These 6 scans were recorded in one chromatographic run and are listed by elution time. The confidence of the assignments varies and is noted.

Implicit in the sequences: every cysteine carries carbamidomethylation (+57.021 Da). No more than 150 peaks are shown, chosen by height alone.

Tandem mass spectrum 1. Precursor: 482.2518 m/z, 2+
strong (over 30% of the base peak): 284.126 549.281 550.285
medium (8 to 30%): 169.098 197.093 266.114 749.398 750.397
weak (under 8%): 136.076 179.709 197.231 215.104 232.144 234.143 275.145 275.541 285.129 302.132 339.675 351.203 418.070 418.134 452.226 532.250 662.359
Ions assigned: 232.144 -> y2 +GR | 452.226 -> y4 +GY | 549.281 -> y5 +P | 275.145 -> y5^2 | 662.359 -> y6 +L | 749.398 -> y7 +S | 215.104 -> b2 +[Acetyl]-TA | 302.132 -> b3 +S | 532.250 -> y5-NH3 | 197.093 -> b2-H2O | 284.126 -> b3-H2O | 136.076 -> imm. Y | 285.129 -> b3-H2O 13C | 550.285 -> y5 13C | 750.397 -> y7 13C
Best candidate: [Acetyl]-TASLPGYGR (99%)

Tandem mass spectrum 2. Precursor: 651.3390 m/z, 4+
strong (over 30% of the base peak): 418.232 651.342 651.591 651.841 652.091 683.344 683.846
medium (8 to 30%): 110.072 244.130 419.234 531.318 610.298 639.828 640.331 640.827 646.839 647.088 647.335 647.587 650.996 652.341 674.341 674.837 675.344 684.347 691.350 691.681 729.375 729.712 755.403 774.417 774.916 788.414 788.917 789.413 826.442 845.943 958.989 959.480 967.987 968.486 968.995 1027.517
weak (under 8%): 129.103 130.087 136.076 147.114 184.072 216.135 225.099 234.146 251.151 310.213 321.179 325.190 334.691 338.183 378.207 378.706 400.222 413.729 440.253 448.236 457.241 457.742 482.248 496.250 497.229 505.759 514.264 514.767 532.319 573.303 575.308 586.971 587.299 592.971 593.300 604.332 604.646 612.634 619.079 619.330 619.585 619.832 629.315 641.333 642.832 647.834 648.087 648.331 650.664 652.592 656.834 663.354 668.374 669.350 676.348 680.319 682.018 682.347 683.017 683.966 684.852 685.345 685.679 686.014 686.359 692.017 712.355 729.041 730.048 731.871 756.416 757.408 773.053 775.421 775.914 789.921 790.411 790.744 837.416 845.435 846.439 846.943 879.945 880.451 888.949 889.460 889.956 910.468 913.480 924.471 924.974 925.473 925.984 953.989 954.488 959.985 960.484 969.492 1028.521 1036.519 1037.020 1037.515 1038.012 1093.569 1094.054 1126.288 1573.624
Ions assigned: 147.114 -> y1 +K | 234.146 -> y2 +S | 321.179 -> y3 +S | 418.232 -> y4 +P | 531.318 -> y5 +I | 668.374 -> y6 +H | 334.691 -> y6^2 | 755.403 -> y7 +S | 378.207 -> y7^2 | 826.442 -> y8 +A | 413.729 -> y8^2 | 913.480 -> y9 +S | 457.241 -> y9^2 | 1027.517 -> y10 +N | 514.264 -> y10^2 | 619.330 -> y12^2 +PI | 879.945 -> y16^2 | 586.971 -> y16^3 | 958.989 -> y18^2 +AS | 619.079 -> y23^4 | 573.303 -> b5 | 639.828 -> b11^2 | 683.344 -> b12^2 +S | 731.871 -> b13^2 +P | 788.414 -> b14^2 +I | 845.435 -> b15^2 +N | 888.949 -> b16^2 +S | 592.971 -> b16^3 | 924.471 -> b17^2 +A | 967.987 -> b18^2 +S | 1036.519 -> b19^2 +H | 691.350 -> b19^3 | 729.041 -> b20^3 +I | 129.103 -> y1-H2O | 130.087 -> y1-NH3 | 216.135 -> y2-H2O | 400.222 -> y4-H2O | 448.236 -> y9-H2O^2 | 505.759 -> y10-NH3^2 | 669.350 -> b6-NH3 | 674.341 -> b12-H2O^2 | 674.837 -> b12-NH3^2 | 959.480 -> b18-NH3^2 | 646.839 -> parent-H2O^4 | 647.088 -> parent-NH3^4 | 651.342 -> parent^4 | 225.099 -> int(SH) | 251.151 -> int(HI) | 325.190 -> int(PIN) | 338.183 -> int(SHI) | 110.072 -> imm. H | 136.076 -> imm. Y | 378.706 -> y7^2 13C | 419.234 -> y4 13C | 457.742 -> y9^2 13C | 514.767 -> y10^2 13C | 532.319 -> y5 13C | 593.300 -> b16^3 13C | 619.832 -> y12^2 13C | 640.331 -> b11^2 13C | 640.827 -> b11^2 13C2 | 641.333 -> b11^2 13C3 | 647.335 -> parent-NH3^4 13C | 647.587 -> parent-NH3^4 13C2 | 647.834 -> parent-NH3^4 13C3 | 651.591 -> parent^4 13C | 651.841 -> parent^4 13C2 | 652.091 -> parent^4 13C3 | 675.344 -> b12-NH3^2 13C | 683.846 -> b12^2 13C | 684.347 -> b12^2 13C2 | 684.852 -> b12^2 13C3 | 691.681 -> b19^3 13C | 692.017 -> b19^3 13C2 | 788.917 -> b14^2 13C | 789.413 -> b14^2 13C2 | 789.921 -> b14^2 13C3 | 845.943 -> b15^2 13C | 846.439 -> b15^2 13C2 | 846.943 -> b15^2 13C3 | 880.451 -> y16^2 13C | 959.985 -> b18-NH3^2 13C | 960.484 -> b18-NH3^2 13C2 | 968.486 -> b18^2 13C | 968.995 -> b18^2 13C2 | 969.492 -> b18^2 13C3 | 1028.521 -> y10 13C | 1037.020 -> b19^2 13C | 1037.515 -> b19^2 13C2 | 1038.012 -> b19^2 13C3
Best candidate: ERSSLLASRYDSPINSASHIPSSK (99%)

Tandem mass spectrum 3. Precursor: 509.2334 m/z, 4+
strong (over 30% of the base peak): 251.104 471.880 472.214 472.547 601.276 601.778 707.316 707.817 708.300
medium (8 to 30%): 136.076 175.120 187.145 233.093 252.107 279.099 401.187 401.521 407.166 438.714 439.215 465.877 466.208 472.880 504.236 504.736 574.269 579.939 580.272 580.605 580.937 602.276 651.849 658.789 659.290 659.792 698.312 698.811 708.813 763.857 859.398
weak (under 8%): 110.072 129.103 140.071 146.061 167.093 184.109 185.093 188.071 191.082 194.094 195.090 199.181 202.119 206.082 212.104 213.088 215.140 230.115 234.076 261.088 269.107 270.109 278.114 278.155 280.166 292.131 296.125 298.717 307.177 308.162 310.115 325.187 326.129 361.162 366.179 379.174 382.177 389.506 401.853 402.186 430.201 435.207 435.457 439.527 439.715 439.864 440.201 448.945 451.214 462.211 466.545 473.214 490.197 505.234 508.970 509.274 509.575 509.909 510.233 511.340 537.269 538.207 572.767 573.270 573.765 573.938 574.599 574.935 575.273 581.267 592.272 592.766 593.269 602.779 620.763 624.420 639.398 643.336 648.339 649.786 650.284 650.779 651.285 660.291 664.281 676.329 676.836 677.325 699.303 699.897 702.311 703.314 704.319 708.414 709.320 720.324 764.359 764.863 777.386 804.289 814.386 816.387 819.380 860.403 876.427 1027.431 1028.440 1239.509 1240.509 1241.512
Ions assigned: 175.120 -> y1 +R | 876.427 -> y7 | 438.714 -> y7^2 | 504.236 -> y8^2 +M | 572.767 -> y9^2 +H | 382.177 -> y9^3 | 601.276 -> y10^2 +G | 401.187 -> y10^3 | 658.789 -> y11^2 +D | 439.527 -> y11^3 | 707.316 -> y12^2 +P | 471.880 -> y12^3 | 763.857 -> y13^2 +L | 814.386 -> y14^2 +T | 279.099 -> b2 +DY | 859.398 -> y7-NH3 | 430.201 -> y7-NH3^2 | 592.272 -> y10-H2O^2 | 592.766 -> y10-NH3^2 | 649.786 -> y11-H2O^2 | 698.312 -> y12-H2O^2 | 261.088 -> b2-H2O | 490.197 -> b4-H2O | 251.104 -> a2 | 167.093 -> int(GH-CO) | 185.093 -> int(PD-CO) | 187.145 -> int(TL-CO) | 195.090 -> int(GH) | 202.119 -> int(QT-CO) | 212.104 -> int(QT-H2O) | 213.088 -> int(PD) | 215.140 -> int(TL) | 230.115 -> int(QT) | 269.107 -> int(HM) | 270.109 -> int(PDG) | 292.131 -> int(YQ) | 310.115 -> int(DGH) | 326.129 -> int(GHM) | 407.166 -> int(PDGH) | 538.207 -> int(PDGHM) | 702.311 -> int(PAMRMD) | 110.072 -> imm. H | 136.076 -> imm. Y | 252.107 -> a2 13C | 401.521 -> y10^3 13C | 401.853 -> y10^3 13C2 | 402.186 -> y10^3 13C3 | 439.215 -> y7^2 13C | 439.715 -> y7^2 13C2 | 439.864 -> y11^3 13C | 440.201 -> y11^3 13C2 | 472.214 -> y12^3 13C | 472.547 -> y12^3 13C2 | 472.880 -> y12^3 13C3 | 504.736 -> y8^2 13C | 505.234 -> y8^2 13C2 | 573.270 -> y9^2 13C | 593.269 -> y10-NH3^2 13C | 601.778 -> y10^2 13C | 602.276 -> y10^2 13C2 | 602.779 -> y10^2 13C3 | 650.284 -> y11-H2O^2 13C | 659.290 -> y11^2 13C | 659.792 -> y11^2 13C2 | 660.291 -> y11^2 13C3 | 698.811 -> y12-H2O^2 13C | 703.314 -> int(PAMRMD) 13C | 707.817 -> y12^2 13C | 764.359 -> y13^2 13C | 764.863 -> y13^2 13C2 | 860.403 -> y7-NH3 13C
Best candidate: DYQTLPDGHMPAMRMDR (99%)

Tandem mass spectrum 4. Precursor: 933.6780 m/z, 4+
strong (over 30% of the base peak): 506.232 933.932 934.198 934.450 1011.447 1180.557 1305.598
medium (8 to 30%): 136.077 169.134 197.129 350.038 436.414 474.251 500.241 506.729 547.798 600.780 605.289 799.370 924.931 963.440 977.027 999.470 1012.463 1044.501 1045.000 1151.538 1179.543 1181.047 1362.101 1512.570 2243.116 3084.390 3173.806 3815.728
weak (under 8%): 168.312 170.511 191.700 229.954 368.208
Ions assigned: 474.251 -> y4 | 605.289 -> y5 +M | 799.370 -> y7 +GH | 1011.447 -> y9 +PD | 506.232 -> y9^2 | 1044.501 -> y19^2 | 1151.538 -> y21^2 +DV | 1362.101 -> y25^2 | 197.129 -> b2 +PV | 500.241 -> b5 +STD | 963.440 -> y17-H2O^2 | 169.134 -> a2 | 136.077 -> imm. Y | 506.729 -> y9^2 13C | 1045.000 -> y19^2 13C
Best candidate: PVSTDFAQYNSYGDVSGGVRDYQTLPDGHMPAMR (90%)

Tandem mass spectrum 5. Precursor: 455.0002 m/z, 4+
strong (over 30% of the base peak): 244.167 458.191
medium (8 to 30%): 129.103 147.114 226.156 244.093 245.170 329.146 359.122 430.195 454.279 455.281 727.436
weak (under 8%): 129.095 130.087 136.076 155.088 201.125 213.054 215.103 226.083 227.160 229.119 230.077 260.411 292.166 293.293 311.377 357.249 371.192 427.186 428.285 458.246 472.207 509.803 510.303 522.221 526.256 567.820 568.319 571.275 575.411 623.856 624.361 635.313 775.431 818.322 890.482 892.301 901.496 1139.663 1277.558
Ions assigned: no ion series assigned
Best candidate: unassigned

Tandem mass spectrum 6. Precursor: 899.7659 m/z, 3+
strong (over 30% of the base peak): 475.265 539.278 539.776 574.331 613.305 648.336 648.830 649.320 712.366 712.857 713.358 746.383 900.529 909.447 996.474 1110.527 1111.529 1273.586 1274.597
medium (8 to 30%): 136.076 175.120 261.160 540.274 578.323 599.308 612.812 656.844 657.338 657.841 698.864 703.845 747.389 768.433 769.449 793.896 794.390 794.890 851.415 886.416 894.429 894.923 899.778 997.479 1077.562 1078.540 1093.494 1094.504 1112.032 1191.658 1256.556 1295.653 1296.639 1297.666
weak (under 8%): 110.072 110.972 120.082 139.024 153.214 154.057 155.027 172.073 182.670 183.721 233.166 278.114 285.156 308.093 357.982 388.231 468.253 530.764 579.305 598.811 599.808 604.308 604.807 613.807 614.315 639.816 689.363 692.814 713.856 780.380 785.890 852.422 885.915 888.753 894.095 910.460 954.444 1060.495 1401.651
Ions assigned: 175.120 -> y1 +R | 388.231 -> y4 +GGV | 475.265 -> y5 +S | 574.331 -> y6 +V | 689.363 -> y7 +D | 746.383 -> y8 +G | 909.447 -> y9 +Y | 996.474 -> y10 +S | 1110.527 -> y11 +N | 1273.586 -> y12 +Y | 1401.651 -> y13 +Q | 172.073 -> b2 +NG | 285.156 -> b3 +L | 578.323 -> b5 +HR | 1077.562 -> b10 | 539.278 -> b10^2 | 612.812 -> b11^2 +F | 1295.653 -> b12 +A | 648.336 -> b12^2 | 712.366 -> b13^2 +Q | 793.896 -> b14^2 +Y | 894.429 -> b16^2 +NS | 1093.494 -> y11-NH3 | 1256.556 -> y12-NH3 | 692.814 -> y13-NH3^2 | 530.764 -> b10-NH3^2 | 604.308 -> b11-NH3^2 | 639.816 -> b12-NH3^2 | 703.845 -> b13-NH3^2 | 885.915 -> b16-NH3^2 | 278.114 -> int(YN) | 110.072 -> imm. H | 120.082 -> imm. F | 136.076 -> imm. Y | 539.776 -> b10^2 13C | 540.274 -> b10^2 13C2 | 604.807 -> b11-NH3^2 13C | 747.389 -> y8 13C | 794.390 -> b14^2 13C | 794.890 -> b14^2 13C2 | 886.416 -> b16-NH3^2 13C | 894.923 -> b16^2 13C | 997.479 -> y10 13C | 1094.504 -> y11-NH3 13C | 1111.529 -> y11 13C | 1274.597 -> y12 13C
Best candidate: NGLHRPVSTDFAQYNSYGDVSGGVR picked at isotope +1 (75%) / N[Deamidated]GLHRPVSTDFAQYNSYGDVSGGVR (10%) / NGLHRPVSTDFAQ[Deamidated]YNSYGDVSGGVR (5%)

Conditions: Derived from Homo sapiens. Digestion protease: trypsin. Fragmentation was carried out by HCD.